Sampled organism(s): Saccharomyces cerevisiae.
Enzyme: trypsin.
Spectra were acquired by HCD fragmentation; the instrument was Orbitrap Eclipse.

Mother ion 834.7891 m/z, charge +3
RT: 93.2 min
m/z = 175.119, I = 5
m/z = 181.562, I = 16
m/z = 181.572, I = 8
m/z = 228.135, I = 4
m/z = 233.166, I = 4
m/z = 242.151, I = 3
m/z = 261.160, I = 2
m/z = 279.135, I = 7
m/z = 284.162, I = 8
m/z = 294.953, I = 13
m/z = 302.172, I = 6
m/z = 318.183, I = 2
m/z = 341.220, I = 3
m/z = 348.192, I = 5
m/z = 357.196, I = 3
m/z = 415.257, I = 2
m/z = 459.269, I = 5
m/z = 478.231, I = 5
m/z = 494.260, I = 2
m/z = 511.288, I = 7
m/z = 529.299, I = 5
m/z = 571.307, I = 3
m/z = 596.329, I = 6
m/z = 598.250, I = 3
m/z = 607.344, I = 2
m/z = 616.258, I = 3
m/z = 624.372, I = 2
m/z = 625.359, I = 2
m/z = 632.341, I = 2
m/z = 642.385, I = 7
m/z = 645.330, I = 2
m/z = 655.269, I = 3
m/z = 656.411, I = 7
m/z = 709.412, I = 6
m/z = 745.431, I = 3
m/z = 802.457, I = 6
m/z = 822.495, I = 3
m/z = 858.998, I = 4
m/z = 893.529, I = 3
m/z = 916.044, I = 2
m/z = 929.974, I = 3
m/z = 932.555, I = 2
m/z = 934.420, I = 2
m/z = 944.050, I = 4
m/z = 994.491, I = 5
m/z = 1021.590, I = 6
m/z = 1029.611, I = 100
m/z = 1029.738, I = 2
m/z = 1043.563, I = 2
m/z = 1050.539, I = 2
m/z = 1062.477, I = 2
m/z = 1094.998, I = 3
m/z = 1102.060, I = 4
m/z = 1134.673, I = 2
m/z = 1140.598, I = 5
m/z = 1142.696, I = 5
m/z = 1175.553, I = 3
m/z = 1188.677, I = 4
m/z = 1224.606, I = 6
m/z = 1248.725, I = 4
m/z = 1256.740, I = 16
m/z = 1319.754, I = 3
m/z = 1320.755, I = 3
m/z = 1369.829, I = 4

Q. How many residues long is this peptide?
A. Residues: 23.

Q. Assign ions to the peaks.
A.
- y1 +R, 175.119
- y4 +GLN, 459.269
- y5 +H, 596.329
- y6 +I, 709.412
- y7 +L, 822.495
- y8 +A, 893.529
- y9 +Q, 1021.590
- y10 +I, 1134.673
- y11 +N, 1248.725
- y12 +A, 1319.754
- y13^2+ +K(+42.01), 745.431
- y14^2+ +N, 802.457
- y15^2+ +L, 858.998
- y17^2+ +GL, 944.050
- b6, 616.258
- b6-H2O, 598.250
- b7-H2O, 655.269
- y12 M+1, 1320.755

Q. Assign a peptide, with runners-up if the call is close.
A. (-17.03)-QTTSNTGLLNK(+42.01)ANIQALIHGLNR (99%)

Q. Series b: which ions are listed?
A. b6.

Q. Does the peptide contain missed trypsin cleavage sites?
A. Missed cleavages: none.

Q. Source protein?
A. Ubiquitin carboxyl-terminal hydrolase RPN11 (RPN11, P43588), residues 172 to 194.

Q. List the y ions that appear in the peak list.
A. y1, y4, y5, y6, y7, y8, y9, y10, y11, y12, y13, y14, y15 and y17.